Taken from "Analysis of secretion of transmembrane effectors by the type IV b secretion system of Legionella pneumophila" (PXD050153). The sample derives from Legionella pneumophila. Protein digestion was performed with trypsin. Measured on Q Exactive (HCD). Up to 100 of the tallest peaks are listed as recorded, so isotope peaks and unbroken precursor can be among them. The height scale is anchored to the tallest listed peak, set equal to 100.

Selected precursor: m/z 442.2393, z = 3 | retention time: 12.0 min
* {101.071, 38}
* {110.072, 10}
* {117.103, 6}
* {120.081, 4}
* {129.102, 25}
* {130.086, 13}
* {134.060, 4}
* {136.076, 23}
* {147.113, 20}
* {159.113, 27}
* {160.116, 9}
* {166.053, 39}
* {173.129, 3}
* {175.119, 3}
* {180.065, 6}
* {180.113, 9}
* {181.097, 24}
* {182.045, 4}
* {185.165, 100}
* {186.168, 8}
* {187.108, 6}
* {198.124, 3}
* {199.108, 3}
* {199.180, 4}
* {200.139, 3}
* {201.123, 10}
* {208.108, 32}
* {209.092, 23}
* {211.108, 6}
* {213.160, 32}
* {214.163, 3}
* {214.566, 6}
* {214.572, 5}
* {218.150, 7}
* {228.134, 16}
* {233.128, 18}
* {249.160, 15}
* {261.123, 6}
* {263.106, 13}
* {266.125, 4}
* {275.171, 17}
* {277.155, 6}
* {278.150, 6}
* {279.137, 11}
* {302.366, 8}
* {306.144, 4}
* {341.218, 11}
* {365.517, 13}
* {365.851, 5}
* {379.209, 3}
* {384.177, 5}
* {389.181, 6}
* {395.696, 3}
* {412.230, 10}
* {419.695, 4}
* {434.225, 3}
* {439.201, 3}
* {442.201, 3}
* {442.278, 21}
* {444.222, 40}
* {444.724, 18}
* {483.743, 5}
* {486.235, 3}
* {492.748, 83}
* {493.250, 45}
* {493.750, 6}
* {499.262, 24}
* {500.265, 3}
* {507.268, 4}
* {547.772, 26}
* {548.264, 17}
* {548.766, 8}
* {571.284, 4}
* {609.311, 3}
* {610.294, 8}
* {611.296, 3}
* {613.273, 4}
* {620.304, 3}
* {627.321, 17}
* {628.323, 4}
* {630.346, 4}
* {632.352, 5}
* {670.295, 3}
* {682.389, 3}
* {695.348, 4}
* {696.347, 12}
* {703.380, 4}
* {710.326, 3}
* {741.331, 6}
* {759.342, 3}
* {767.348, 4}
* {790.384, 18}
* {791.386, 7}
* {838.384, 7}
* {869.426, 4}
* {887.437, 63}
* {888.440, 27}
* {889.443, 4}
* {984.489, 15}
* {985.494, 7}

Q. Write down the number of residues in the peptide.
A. It has 12 residues.

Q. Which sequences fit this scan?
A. IVQPPYQSHGAK
Confidence: secure, 99%

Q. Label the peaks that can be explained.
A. imm Q 101.071, imm H 110.072, y1-18 129.102, y1-17 130.086, imm Y 136.076, y1 147.113, a2 185.165, a2 iso1 186.168, y2-18 200.139, y2-17 201.123, b2 213.160, b2 iso1 214.163, y2 218.150, int(VQ) 228.134, int(PY-28) 233.128, int(PY) 261.123, int(HGA) 266.125, y3 275.171, b3 341.218, int(PYQ) 389.181, y7^2+ 395.696, y4 412.230, y8^2+ 444.222, y8^2+ iso1 444.724, y9-18^2+ 483.743, int(QPPY) 486.235, y9^2+ 492.748, y9^2+ iso1 493.250, y9^2+ iso2 493.750, y5 499.262, y5 iso1 500.265, y10-18^2+ 547.772, y10-17^2+ 548.264, y10-17^2+ iso1 548.766, y6-18 609.311, y6-17 610.294, y6-17 iso1 611.296, int(PYQSH) 613.273, y6 627.321, y6 iso1 628.323, int(PYQSHG) 670.295, int(PPYQSH) 710.326, y7 790.384, y7 iso1 791.386, y8-18 869.426, y8 887.437, y8 iso1 888.440, y8 iso2 889.443, y9 984.489, y9 iso1 985.494

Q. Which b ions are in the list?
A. b2 and b3.